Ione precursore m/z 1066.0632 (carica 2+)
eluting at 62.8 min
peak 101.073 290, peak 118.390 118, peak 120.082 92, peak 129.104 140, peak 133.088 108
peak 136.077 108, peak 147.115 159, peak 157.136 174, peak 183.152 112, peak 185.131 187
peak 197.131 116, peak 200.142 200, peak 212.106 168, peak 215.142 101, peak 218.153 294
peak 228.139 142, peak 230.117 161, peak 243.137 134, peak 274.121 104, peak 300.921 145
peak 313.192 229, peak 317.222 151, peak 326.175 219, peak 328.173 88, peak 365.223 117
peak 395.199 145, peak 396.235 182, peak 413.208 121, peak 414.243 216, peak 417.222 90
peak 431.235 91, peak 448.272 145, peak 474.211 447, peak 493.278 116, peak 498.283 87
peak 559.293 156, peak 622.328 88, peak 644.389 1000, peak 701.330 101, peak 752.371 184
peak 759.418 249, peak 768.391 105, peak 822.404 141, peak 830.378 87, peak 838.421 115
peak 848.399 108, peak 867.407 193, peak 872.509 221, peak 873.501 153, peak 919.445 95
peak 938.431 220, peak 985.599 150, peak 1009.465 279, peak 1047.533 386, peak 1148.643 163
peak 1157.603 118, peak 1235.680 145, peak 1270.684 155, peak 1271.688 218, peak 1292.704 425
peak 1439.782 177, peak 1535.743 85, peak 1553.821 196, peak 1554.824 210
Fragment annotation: {"147.115": "y(1)", "218.153": "y(2)", "317.222": "y(3)", "644.389": "y(6)", "759.418": "y(7)", "872.509": "y(8)", "985.599": "y(9)", "1148.643": "y(10)", "1235.680": "y(11)", "1292.704": "y(12)", "1439.782": "y(13)", "1553.821": "y(14)", "185.131": "b(2)", "313.192": "b(3)", "414.243": "b(4)", "838.421": "b(7)", "129.104": "y(1)-H2O", "200.142": "y(2)-H2O", "431.235": "y(4)-NH3", "559.293": "b(5)-H2O", "157.136": "a(2)", "326.175": "internal LDP", "328.173": "internal PVM", "498.283": "internal PVMVA", "101.073": "imm(Q)", "120.082": "imm(F)", "136.077": "imm(Y)", "1554.824": "y(14) iso1"}
Assignment: ALQTYNFGSYILDPVMVAK picked at isotope +1 (0.90)
PTMs: none | Formula: C99H152N22O28S | Intensity explained: 52% | Bonds covered: 15 of 18 | Residues the ladder does not order: A1-L2, P14-M16

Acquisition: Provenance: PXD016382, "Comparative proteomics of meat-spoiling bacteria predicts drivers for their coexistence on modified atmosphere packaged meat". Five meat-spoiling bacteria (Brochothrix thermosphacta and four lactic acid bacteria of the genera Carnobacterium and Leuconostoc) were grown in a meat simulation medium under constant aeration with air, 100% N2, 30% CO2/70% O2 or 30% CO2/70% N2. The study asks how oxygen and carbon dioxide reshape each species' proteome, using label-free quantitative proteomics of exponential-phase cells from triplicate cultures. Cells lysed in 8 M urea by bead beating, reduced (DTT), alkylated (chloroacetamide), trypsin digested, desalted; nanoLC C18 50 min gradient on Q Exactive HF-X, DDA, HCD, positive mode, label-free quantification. Conditions of this sample: material: bacterial cells; medium: meat simulation medium; time: exponential growth phase. Proteolysis was carried out with trypsin. The measurements used Q Exactive HF-X as the mass spectrometer and HCD for fragmentation.